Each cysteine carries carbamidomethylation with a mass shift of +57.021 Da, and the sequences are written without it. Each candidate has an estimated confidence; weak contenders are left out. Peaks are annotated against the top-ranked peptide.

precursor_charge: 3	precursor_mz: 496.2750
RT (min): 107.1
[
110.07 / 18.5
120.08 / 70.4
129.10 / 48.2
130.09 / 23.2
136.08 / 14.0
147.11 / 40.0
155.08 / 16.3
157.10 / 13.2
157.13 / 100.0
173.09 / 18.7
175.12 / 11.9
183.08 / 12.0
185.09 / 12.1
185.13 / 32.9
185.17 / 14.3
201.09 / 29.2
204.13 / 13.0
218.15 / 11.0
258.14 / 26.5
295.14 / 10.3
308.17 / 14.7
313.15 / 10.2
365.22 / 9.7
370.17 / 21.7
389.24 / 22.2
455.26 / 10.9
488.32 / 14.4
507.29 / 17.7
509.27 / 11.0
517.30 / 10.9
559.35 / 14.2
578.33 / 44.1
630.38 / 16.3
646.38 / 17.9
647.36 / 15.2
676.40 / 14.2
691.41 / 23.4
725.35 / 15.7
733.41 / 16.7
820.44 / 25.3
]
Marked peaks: [(147.11, "y1"), (389.24, "y3"), (559.35, "y5"), (646.38, "y6"), (733.41, "y7"), (820.44, "y8"), (185.13, "b2"), (129.10, "y1-H2O"), (130.09, "y1-NH3"), (258.14, "y2-H2O"), (157.13, "a2"), (295.14, "internal PSQ-H2O"), (313.15, "internal PSQ"), (370.17, "internal PSQG")]
Top candidate: ALPSQGLSSSAVLEK
Match confidence: confident
PTMs: none; Matched intensity: 46%; Protein match: Sphingosine-1-phosphate lyase 1 (SGPL1, O95470); Residues: 115-129

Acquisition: Derived from Homo sapiens. Digestion protease: trypsin. Ion dissociation was performed by HCD.